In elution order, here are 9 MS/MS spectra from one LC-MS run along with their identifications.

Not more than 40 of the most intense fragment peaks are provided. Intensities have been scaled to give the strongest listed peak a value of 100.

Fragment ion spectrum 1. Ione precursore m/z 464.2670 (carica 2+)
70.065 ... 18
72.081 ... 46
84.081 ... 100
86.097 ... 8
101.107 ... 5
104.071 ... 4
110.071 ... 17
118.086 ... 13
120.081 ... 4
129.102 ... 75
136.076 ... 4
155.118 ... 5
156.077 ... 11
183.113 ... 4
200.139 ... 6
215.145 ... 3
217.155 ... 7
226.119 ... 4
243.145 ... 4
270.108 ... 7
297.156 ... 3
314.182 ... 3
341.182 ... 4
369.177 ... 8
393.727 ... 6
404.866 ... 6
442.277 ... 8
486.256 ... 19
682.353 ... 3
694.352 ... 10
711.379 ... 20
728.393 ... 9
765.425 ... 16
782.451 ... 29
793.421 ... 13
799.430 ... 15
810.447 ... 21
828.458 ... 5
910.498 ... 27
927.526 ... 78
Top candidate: KANKPGDVV [very strong, 99%]
Error: +1.0 ppm | Cleavages seen: 6 of 8 | Residues the ladder does not order: P5-D7
Fragment ions: {"P immonium": 70.065, "V immonium": 72.081, "K-NH3 immonium": 84.081, "a1": 101.107, "y1": 118.086, "b2-NH3": 183.113, "b2": 200.139, "y2": 217.155, "internal-PGD": 270.108, "b3-NH3": 297.156, "b3": 314.182, "internal-PGDV": 369.177, "b4": 442.277, "y5": 486.256, "b7-NH3": 694.352, "b7": 711.379, "y7": 728.393, "a8": 782.451, "b8-NH3": 793.421, "y8": 799.430, "b8": 810.447, "precursor": 927.526}

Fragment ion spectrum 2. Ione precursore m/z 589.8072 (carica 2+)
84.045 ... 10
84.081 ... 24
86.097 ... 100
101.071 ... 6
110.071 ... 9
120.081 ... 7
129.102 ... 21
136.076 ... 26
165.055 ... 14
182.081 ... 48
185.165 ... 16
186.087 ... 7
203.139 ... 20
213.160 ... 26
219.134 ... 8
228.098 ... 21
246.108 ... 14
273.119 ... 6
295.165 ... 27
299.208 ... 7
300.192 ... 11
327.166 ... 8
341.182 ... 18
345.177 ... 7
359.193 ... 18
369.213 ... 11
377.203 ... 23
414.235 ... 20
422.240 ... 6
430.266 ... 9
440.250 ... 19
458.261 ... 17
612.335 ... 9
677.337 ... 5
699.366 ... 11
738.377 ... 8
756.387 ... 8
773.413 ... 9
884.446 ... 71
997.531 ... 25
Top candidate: KAVDPTSGQLY [very strong, 99%]
Error: +1.6 ppm | Cleavages seen: 7 of 10 | Residues the ladder does not order: K1-V3, P5-T6
Fragment ions: {"Q-NH3 immonium": 84.045, "K-NH3 immonium": 84.081, "L/I immonium": 86.097, "Q immonium": 101.071, "Y immonium": 136.076, "y1": 182.081, "internal-GQ": 186.087, "internal-TSG-H2O": 228.098, "internal-TSG": 246.108, "internal-SGQ": 273.119, "y2": 295.165, "b3": 299.208, "b7-H2O++": 341.182, "b4": 414.235, "b6": 612.335, "b7": 699.366, "b8-H2O": 738.377, "b8": 756.387, "b9": 884.446, "b10": 997.531}

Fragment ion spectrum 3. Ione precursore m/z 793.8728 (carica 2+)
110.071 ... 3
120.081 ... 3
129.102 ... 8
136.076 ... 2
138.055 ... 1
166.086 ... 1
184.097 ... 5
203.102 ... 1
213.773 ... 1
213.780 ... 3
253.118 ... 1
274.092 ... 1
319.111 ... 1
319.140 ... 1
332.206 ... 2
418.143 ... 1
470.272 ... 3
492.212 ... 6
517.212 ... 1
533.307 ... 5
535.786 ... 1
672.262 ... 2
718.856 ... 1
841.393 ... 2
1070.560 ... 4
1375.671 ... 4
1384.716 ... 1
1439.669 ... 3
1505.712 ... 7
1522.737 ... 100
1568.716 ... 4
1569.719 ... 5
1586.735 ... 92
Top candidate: RAIEM[Oxidation]ERGNFGGSF [strong, 90%]
Error: +0.2 ppm | Cleavages seen: 4 of 13 | Residues the ladder does not order: R1-E4, M5-E6, R7-G12
Fragment ions: {"F immonium": 120.081, "y1": 166.086, "y2": 253.118, "b4": 470.272, "y8": 841.393, "precursor": 1586.735}

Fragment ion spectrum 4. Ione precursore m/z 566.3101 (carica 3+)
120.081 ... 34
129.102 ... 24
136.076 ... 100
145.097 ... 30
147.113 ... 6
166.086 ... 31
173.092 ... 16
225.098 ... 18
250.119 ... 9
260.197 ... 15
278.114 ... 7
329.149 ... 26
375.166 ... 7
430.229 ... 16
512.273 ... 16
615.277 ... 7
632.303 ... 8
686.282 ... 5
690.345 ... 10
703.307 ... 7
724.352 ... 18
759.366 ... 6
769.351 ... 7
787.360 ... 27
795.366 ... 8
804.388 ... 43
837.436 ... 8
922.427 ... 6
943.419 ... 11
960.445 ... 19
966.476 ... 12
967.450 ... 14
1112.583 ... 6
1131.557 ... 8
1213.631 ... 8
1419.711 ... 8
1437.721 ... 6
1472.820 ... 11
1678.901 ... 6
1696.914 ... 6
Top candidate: SHTGSWIGLRNLDLK [strong, 90%]
Error: +1.7 ppm | Cleavages seen: 3 of 14 | Residues the ladder does not order: S1-H2, T3-D13
Fragment ions: {"y1-H2O": 129.102, "y1": 147.113, "b2": 225.098, "y2": 260.197, "b13-H2O": 1419.711, "b13": 1437.721, "y13": 1472.820, "precursor": 1696.914}
Further peaks fit a co-eluting peptide: TAKEPYNYF [z=2] - y1 166.086, b2 173.092, y2 329.149, b4 430.229, b6 690.345, y5 703.307, b7 804.388, y7 960.445, b8 967.450

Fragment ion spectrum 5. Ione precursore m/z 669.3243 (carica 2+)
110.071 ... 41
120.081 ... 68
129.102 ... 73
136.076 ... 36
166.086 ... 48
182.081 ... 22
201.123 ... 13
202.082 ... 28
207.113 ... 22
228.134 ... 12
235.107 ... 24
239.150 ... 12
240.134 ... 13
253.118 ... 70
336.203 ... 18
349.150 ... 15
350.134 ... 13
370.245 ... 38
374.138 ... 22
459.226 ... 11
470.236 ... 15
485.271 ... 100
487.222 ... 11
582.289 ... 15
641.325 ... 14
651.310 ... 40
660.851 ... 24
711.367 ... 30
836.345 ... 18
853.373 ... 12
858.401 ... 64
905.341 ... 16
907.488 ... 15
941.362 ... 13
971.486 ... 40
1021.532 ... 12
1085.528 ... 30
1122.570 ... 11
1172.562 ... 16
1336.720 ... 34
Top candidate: KQIDPEM[Oxidation]LNSF [very strong, 99%]
Error: +0.6 ppm | Cleavages seen: 7 of 10 | Residues the ladder does not order: K1-I3, P5-E6
Fragment ions: {"F immonium": 120.081, "y1": 166.086, "internal-NS": 202.082, "internal-LN": 228.134, "y2-H2O": 235.107, "b2-H2O": 239.150, "b2-NH3": 240.134, "y2": 253.118, "y3-H2O": 349.150, "y3-NH3": 350.134, "b3": 370.245, "internal-PEM[Oxidation]": 374.138, "b4": 485.271, "internal-PEM[Oxidation]L": 487.222, "b6": 711.367, "y7-NH3": 836.345, "y7": 853.373, "b7": 858.401, "b8-CH4SO": 907.488, "b8": 971.486, "b9-CH4SO": 1021.532, "b9": 1085.528, "b10": 1172.562}

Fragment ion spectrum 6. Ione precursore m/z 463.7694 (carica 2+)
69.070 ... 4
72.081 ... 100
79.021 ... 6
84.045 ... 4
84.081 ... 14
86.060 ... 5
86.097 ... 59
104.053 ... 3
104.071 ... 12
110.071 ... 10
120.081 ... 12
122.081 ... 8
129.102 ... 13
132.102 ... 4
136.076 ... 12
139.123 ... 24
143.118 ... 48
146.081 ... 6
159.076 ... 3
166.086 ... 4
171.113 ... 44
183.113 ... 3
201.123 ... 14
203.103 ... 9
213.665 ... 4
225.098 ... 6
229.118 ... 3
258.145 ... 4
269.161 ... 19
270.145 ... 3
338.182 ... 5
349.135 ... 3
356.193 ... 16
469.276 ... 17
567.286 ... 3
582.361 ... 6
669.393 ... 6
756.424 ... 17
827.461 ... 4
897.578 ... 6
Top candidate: VASSILSHI [very strong, 99%]
Error: +1.0 ppm | Cleavages seen: 8 of 8 | Residues the ladder does not order: none
Fragment ions: {"V immonium": 72.081, "L/I immonium": 86.097, "H immonium": 110.071, "y1": 132.102, "a2": 143.118, "internal-AS": 159.076, "b2": 171.113, "internal-SI-H2O": 183.113, "internal-SI": 201.123, "internal-SH": 225.098, "b3": 258.145, "y2": 269.161, "y3-H2O": 338.182, "y3": 356.193, "y4": 469.276, "y5": 582.361, "y6": 669.393, "y7": 756.424, "y8": 827.461}

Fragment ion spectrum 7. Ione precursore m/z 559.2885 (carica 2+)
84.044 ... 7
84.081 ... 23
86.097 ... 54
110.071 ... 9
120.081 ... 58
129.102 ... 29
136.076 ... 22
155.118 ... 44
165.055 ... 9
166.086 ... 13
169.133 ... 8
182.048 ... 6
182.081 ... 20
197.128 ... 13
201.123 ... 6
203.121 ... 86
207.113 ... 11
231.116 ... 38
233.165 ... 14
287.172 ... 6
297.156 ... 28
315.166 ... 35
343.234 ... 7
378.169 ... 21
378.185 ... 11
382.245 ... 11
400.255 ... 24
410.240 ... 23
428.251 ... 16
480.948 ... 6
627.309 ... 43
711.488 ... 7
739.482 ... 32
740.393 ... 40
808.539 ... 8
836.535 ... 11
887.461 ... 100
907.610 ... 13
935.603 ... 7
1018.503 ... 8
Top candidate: VMFLSRTTY [very strong, 99%]
Error: -1.2 ppm | Cleavages seen: 5 of 8 | Residues the ladder does not order: S5-T8
Fragment ions: {"L/I immonium": 86.097, "F immonium": 120.081, "Y immonium": 136.076, "y1": 182.081, "internal-LS": 201.123, "a2": 203.121, "b2": 231.116, "b3": 378.185, "y5": 627.309, "y6": 740.393, "y7": 887.461, "y8": 1018.503}

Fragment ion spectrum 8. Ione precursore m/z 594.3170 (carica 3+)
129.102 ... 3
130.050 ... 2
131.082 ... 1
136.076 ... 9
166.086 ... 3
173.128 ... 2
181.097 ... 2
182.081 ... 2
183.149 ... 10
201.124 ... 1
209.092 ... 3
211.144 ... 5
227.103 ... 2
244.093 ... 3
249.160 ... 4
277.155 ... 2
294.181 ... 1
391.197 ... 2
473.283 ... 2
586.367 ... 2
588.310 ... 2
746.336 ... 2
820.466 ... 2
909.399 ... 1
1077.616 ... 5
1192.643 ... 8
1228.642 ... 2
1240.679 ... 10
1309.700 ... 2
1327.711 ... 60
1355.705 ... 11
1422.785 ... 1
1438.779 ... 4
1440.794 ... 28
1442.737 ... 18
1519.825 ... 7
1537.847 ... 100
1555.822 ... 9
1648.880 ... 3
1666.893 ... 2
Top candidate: GGEPLSYTRFSLARQV [very strong, 99%]
Error: +1.3 ppm | Cleavages seen: 9 of 15 | Residues the ladder does not order: T8-R9, F10-S11, A13-V16
Fragment ions: {"Y immonium": 136.076, "internal-LS-CO": 173.128, "internal-PL-CO": 183.149, "internal-LS": 201.124, "internal-EP-H2O": 209.092, "internal-PL": 211.144, "internal-EP": 227.103, "b3": 244.093, "y4": 473.283, "y5": 586.367, "precursor-H2O+++": 588.310, "y7": 820.466, "y9": 1077.616, "y10": 1240.679, "y11-H2O": 1309.700, "y11": 1327.711, "y12-H2O": 1422.785, "y12": 1440.794, "y13-H2O": 1519.825, "y13": 1537.847, "y14-H2O": 1648.880, "y14": 1666.893}

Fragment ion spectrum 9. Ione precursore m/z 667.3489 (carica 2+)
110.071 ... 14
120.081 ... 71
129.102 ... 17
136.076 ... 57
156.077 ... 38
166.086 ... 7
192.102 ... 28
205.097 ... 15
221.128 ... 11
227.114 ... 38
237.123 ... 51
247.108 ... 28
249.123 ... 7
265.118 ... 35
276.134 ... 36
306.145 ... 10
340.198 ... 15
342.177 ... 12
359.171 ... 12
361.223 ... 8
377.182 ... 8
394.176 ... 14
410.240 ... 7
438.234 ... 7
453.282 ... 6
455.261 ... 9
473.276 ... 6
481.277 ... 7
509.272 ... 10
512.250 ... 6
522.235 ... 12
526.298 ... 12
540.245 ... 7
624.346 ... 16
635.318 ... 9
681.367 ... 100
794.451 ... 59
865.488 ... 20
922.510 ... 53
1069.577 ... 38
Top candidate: YTFGALGGNLIAH [very strong, 99%]
Error: +0.5 ppm | Cleavages seen: 10 of 12 | Residues the ladder does not order: Y1-T2, G8-N9
Fragment ions: {"H immonium": 110.071, "F immonium": 120.081, "Y immonium": 136.076, "y1": 156.077, "internal-FG": 205.097, "internal-TF-CO": 221.128, "y2": 227.114, "a2": 237.123, "b2-H2O": 247.108, "internal-TF": 249.123, "b2": 265.118, "internal-FGA": 276.134, "internal-TFG": 306.145, "y3": 340.198, "internal-LGGN": 342.177, "internal-TFGA": 377.182, "b3-H2O": 394.176, "y4": 453.282, "a5": 512.250, "b5-H2O": 522.235, "b5": 540.245, "y6": 624.346, "b6-H2O": 635.318, "y7": 681.367, "y8": 794.451, "y9": 865.488, "y10": 922.510, "y11": 1069.577}

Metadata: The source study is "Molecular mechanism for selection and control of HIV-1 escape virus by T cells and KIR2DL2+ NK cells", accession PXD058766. Species listed for the study: Homo sapiens and Human immunodeficiency virus 1. Experimental condition: strain: CD4.221-C*12:02; material: B lymphoblastoid cells; treatment: HIV-1 NL4-3 PolV472A infection; genotype: virus Pol V472A mutant; time: 3 days post infection; extract: HLA class I peptides (W6/32 immunoprecipitation); fraction: odd fraction pool. Undigested sample; no protease applied. Spectra were acquired on Q Exactive HF.